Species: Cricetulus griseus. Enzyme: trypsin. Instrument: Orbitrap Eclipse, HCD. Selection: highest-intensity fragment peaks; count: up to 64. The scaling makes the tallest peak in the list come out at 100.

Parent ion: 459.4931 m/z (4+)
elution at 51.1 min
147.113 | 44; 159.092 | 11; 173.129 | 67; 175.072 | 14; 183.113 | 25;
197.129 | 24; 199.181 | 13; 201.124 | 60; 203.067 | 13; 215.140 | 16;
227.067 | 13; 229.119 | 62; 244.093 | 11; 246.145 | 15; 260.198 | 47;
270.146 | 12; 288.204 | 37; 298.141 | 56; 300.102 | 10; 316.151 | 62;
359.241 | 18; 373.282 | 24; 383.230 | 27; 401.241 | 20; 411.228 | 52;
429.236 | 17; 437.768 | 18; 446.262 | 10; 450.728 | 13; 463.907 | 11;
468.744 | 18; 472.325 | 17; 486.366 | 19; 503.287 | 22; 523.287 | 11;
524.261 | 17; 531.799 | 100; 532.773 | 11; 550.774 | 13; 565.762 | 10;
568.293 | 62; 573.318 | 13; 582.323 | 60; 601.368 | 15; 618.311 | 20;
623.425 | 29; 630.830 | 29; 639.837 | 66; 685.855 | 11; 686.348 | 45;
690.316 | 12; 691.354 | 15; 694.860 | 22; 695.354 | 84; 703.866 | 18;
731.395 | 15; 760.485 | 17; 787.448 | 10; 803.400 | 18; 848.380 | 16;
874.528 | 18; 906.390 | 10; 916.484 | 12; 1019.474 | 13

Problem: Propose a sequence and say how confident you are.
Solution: LDSLQDTGMNHHLLLK, 99%

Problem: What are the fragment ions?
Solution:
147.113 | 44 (y1); 159.092 | 11 (?); 173.129 | 67 (?); 175.072 | 14 (int. DS-CO); 183.113 | 25 (?);
197.129 | 24 (?); 199.181 | 13 (?); 201.124 | 60 (a2); 203.067 | 13 (int. DS); 215.140 | 16 (?);
227.067 | 13 (?); 229.119 | 62 (b2); 244.093 | 11 (int. QD); 246.145 | 15 (?); 260.198 | 47 (y2);
270.146 | 12 (?); 288.204 | 37 (?); 298.141 | 56 (b3-H2O); 300.102 | 10 (?); 316.151 | 62 (b3);
359.241 | 18 (?); 373.282 | 24 (y3); 383.230 | 27 (?); 401.241 | 20 (a4); 411.228 | 52 (b4-H2O);
429.236 | 17 (b4); 437.768 | 18 (y7++); 446.262 | 10 (?); 450.728 | 13 (?); 463.907 | 11 (?);
468.744 | 18 (?); 472.325 | 17 (?); 486.366 | 19 (y4); 503.287 | 22 (y8++); 523.287 | 11 (y9-NH3++);
524.261 | 17 (?); 531.799 | 100 (y9++); 532.773 | 11 (?); 550.774 | 13 (?); 565.762 | 10 (?);
568.293 | 62 (?); 573.318 | 13 (y10-H2O++); 582.323 | 60 (y10++); 601.368 | 15 (?); 618.311 | 20 (?);
623.425 | 29 (y5); 630.830 | 29 (y11-H2O++); 639.837 | 66 (y11++); 685.855 | 11 (?); 686.348 | 45 (?);
690.316 | 12 (?); 691.354 | 15 (?); 694.860 | 22 (y12-H2O++); 695.354 | 84 (y12-NH3++); 703.866 | 18 (y12++);
731.395 | 15 (?); 760.485 | 17 (y6); 787.448 | 10 (?); 803.400 | 18 (?); 848.380 | 16 (?);
874.528 | 18 (y7); 906.390 | 10 (?); 916.484 | 12 (?); 1019.474 | 13 (?)

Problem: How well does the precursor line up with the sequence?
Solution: Taking 459.4925 as the calculated m/z, the error equals +1.4 ppm.

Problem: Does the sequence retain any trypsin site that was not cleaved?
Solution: None were missed.

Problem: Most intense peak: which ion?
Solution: Identity of m/z 531.799: y9++ - the last 9 residues (GMNHHLLLK), charge 2+.